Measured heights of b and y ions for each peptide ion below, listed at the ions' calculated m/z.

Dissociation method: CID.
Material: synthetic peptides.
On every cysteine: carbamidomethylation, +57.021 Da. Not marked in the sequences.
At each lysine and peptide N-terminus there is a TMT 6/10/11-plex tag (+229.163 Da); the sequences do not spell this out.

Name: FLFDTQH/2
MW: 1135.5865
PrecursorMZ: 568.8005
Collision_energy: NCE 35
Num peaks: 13
284.14 20 y2
324.14 20 y5++
377.24 50 b1
380.68 10 y6++
385.18 240 y3
490.32 210 b2
500.21 40 y4
637.39 100 b3
647.28 60 y5
752.42 679 b4
760.36 20 y6
853.47 160 b5
981.52 999 b6

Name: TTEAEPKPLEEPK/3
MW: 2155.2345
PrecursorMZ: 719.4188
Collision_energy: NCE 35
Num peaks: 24
331.22 40 b1
376.28 50 y1
432.27 20 b2
473.33 519 y2
561.31 170 b3
602.37 120 y3
608.35 529 b7++
632.35 120 b4
649.91 30 y7++
656.88 30 b8++
698.43 999 y8++
731.41 70 y4
761.39 519 b5
762.96 190 y9++
777.94 340 b10++
798.47 180 y10++
842.46 470 b11++
844.50 40 y5
863.00 40 y11++
890.99 20 b12++
913.52 200 y12++
941.55 470 y6
1215.70 20 b7
1395.86 10 y8

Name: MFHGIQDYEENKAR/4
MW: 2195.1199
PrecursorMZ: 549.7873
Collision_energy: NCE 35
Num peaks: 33
175.12 20 y1
246.16 10 y2
323.17 350 b3++
351.68 869 b4++
359.23 160 y4++
361.21 70 b1
380.21 10 y7+++
408.23 220 b5++
423.75 240 y5++
461.24 110 y9+++
472.25 220 b6++
488.27 130 y6++
498.93 30 y10+++
508.28 400 b2
517.94 80 y11+++
529.77 340 b7++
563.62 60 y12+++
569.81 679 y7++
603.41 50 y3
611.30 40 b8++
612.65 20 y13+++
627.32 619 y8++
645.34 330 b3
651.00 90 b12+++
674.68 130 b13+++
675.82 150 b9++
691.35 999 y9++
702.36 120 b4
717.46 10 y4
740.34 30 b10++
747.89 270 y10++
776.40 879 y11++
815.44 50 b5

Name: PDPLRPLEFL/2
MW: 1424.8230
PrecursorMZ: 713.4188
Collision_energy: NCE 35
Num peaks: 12
404.75 20 b5++
442.25 859 b2
444.27 20 y7++
509.82 20 b7++
574.34 160 b8++
618.35 30 y5
647.87 70 b9++
652.39 20 b4
774.45 10 y6
808.49 40 b5
984.59 999 y8
1147.67 10 b8